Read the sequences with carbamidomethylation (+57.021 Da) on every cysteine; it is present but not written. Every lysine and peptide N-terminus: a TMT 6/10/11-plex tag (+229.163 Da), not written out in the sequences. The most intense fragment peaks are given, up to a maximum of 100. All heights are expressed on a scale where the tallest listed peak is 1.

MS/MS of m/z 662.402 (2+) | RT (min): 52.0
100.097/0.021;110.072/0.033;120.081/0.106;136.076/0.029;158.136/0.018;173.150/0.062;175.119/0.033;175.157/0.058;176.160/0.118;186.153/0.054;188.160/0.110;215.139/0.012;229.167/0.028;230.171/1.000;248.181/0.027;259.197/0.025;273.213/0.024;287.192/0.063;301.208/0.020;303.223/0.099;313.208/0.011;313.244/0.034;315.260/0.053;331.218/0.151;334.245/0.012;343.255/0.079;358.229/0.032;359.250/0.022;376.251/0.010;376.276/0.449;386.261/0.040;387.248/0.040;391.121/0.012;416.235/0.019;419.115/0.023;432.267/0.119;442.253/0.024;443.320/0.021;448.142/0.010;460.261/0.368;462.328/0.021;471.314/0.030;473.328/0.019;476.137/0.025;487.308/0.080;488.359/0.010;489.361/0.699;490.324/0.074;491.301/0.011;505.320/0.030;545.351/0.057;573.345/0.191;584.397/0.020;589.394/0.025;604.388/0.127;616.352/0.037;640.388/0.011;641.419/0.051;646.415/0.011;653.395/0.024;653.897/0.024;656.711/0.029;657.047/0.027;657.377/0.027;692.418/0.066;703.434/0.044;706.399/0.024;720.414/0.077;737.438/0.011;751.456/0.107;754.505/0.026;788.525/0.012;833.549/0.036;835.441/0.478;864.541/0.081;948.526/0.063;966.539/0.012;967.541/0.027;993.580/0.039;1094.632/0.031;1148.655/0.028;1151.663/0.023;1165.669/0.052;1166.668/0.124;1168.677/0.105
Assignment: TELFDLK [confident]
PTMs: only the fixed ones | Elemental formula: C56[13C]8H104N10[15N]2O17 | Calculated monoisotopic mass: 1322.7851 Da | Protein match: Homeobox protein cut-like 1 (Cux1, P53564) | Residues: 209-215 | Species: Mus musculus | Neutral mass: 1322.789 Da
What each peak is:
376.276: y1
489.361: y2
604.388: y3
751.456: y4
864.541: y5
993.580: y6
331.218: b1
460.261: b2
573.345: b3
720.414: b4
835.441: b5
948.526: b6
359.250: y1-NH3
442.253: b2-H2O
303.223: a1
432.267: a2
545.351: a3
692.418: a4
653.395: precursor-H2O²⁺
120.081: imm(F)
230.171: intact tag
653.897: precursor-H2O²⁺ 13C

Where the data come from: The origin of the sample is Mus musculus. Experimental condition: strain: C57BL/6 background; material: tibialis anterior muscle; health: mixed: healthy and Duchenne muscular dystrophy models; time: 16 weeks of age; multiplexed genotypes: wild type, mdx, mdx52 (3 mice each); fraction: IEF fraction 40. The protein sample was treated with trypsin for digestion. The fragmentation method was HCD, and the measurements were made on Q Exactive.